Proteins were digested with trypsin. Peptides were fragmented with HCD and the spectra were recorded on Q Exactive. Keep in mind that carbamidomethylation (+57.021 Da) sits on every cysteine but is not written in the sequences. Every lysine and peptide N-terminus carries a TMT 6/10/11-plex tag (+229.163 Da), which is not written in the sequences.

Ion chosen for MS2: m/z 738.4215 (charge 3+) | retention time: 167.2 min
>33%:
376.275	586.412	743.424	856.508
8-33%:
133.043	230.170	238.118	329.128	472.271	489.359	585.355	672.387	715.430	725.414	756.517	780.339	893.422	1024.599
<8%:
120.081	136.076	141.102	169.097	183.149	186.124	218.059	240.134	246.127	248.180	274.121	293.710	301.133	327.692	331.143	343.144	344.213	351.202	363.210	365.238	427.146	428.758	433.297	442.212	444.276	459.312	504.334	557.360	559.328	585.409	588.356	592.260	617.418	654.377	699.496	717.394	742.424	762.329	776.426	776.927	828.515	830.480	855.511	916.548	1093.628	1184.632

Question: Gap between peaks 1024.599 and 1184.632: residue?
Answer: The match is cysteine (C) with carbamidomethylation: gap 160.033, residue mass 160.031.

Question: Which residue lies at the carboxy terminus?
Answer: The residue is lysine (K).

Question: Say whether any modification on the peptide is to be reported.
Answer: The answer is no.

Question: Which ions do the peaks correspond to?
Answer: 376.275 is y1 +K | 489.359 is y2 +L | 586.412 is y3 +P | 293.710 is y3++ | 699.496 is y4 +L | 756.517 is y5 +G | 916.548 is y6 +C | 344.213 is b1 +N | 472.271 is b2 +Q | 585.355 is b3 +L | 672.387 is b4 +S | 743.424 is b5 +A | 856.508 is b6 +L | 1024.599 is b8 +PA | 1184.632 is b9 +C | 654.377 is b4-H2O | 725.414 is b5-H2O | 444.276 is a2 | 557.360 is a3 | 715.430 is a5 | 828.515 is a6 | 141.102 is PA-CO internal | 169.097 is PA internal | 218.059 is CG internal | 246.127 is CL-CO internal | 274.121 is CL internal | 329.128 is PAC internal | 331.143 is LCG internal | 442.212 is LPAC internal | 133.043 is imm(C(cam)) | 230.170 is whole tag

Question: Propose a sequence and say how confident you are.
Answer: NQLSALPACLCGLPLK, 99%

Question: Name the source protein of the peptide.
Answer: Leucine-rich repeat and calponin homology domain-containing protein 1 (LRCH1, Q9Y2L9), residues 153 to 168.